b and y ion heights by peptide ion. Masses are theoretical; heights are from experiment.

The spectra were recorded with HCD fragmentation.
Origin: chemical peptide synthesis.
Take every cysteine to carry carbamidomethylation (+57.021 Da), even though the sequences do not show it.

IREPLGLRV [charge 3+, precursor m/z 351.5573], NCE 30
200.121 40 b3 2+
248.648 100 b4 2+
270.192 100 b2
274.187 50 y2
387.271 60 y3
399.235 450 b3
444.293 999 y4
468.293 30 b8 2+
470.290 50 y8 2+
496.288 450 b4
557.377 70 y5

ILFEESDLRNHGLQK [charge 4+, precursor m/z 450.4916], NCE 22
147.113 10 y1
227.175 190 b2
322.526 80 y8 3+
389.879 10 y10 3+
475.908 30 y12 3+
483.286 130 y8 2+
524.930 999 y13 3+
540.799 20 y9 2+
562.625 200 y14 3+
584.315 80 y10 2+
648.836 380 y11 2+
713.358 290 y12 2+
786.892 60 y13 2+

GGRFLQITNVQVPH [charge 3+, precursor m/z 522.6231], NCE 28
156.077 368 y1
253.130 999 y2
266.156 23 b5 2+
290.166 57 y5 2+
330.185 230 b6 2+
352.198 184 y3
386.727 103 b7 2+
397.711 57 y7 2+
437.251 230 b8 2+
480.257 241 y4
494.272 92 b9 2+
531.304 138 b5
543.806 138 b10 2+
579.325 218 y5
659.362 769 b6
693.368 344 y6
772.446 276 b7
794.416 276 y7
873.494 80 b8
907.500 69 y8
987.537 115 b9

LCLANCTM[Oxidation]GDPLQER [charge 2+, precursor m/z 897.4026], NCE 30
175.119 90 y1
274.122 539 b2
304.162 130 y2
387.206 300 b3
432.220 160 y3
458.243 100 b4
545.304 30 y4
572.286 90 b5
611.763 20 y10 2+
642.357 999 y5
668.785 40 y11 2+
704.303 40 y12 2+
732.317 50 b6
757.384 70 y6
760.845 70 y13 2+
814.405 250 y7
840.861 40 y14 2+
961.441 150 y8
980.400 20 b8
1062.488 250 y9
1152.448 70 b10
1222.519 200 y10
1336.562 260 y11
1407.599 210 y12
1520.683 80 y13

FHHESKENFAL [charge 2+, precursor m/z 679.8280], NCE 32
132.102 30 y1
203.139 60 y2
285.135 999 b2
422.194 180 b3
505.228 50 b8 2+
537.764 160 y9 2+
551.236 70 b4
578.762 170 b9 2+
606.294 190 y10 2+
614.281 160 b10 2+
808.420 80 y7
895.406 50 b7
937.463 110 y8
1009.449 80 b8
1074.521 400 y9

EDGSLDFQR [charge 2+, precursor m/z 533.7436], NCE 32
175.119 210 y1
245.077 90 b2
302.098 30 b3
303.178 160 y2
339.682 30 y5 2+
450.246 509 y3
565.273 999 y4
678.357 470 y5
765.389 130 y6
822.410 380 y7
937.437 80 y8